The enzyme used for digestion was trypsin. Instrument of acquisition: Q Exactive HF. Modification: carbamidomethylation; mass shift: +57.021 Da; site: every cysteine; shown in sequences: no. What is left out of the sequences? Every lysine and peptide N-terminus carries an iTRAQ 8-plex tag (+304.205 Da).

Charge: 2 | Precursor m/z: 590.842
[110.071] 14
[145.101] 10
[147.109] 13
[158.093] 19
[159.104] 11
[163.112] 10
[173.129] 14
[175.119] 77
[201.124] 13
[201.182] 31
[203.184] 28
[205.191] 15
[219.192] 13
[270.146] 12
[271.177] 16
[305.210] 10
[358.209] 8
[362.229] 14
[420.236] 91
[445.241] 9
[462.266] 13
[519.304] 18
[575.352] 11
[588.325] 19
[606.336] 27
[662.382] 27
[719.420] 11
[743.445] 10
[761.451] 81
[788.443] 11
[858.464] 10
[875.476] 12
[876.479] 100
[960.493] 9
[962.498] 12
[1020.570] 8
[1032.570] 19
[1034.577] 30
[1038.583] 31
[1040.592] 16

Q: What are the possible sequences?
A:
#1 DVSLSSLR [0.99]

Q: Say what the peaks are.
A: y1-17 (158.09), int(SL-28) (173.13), y1 (175.12), int(SL) (201.12), y2-17 (271.18), whole tag (305.21), y3-17 (358.21), b1 (420.24), y4-17 (445.24), y4 (462.27), b2 (519.30), y5 (575.35), b3-18 (588.33), b3 (606.34), y6 (662.38), b4 (719.42), y7-18 (743.45), y7 (761.45), b5-18 (788.44), b6-18 (875.48)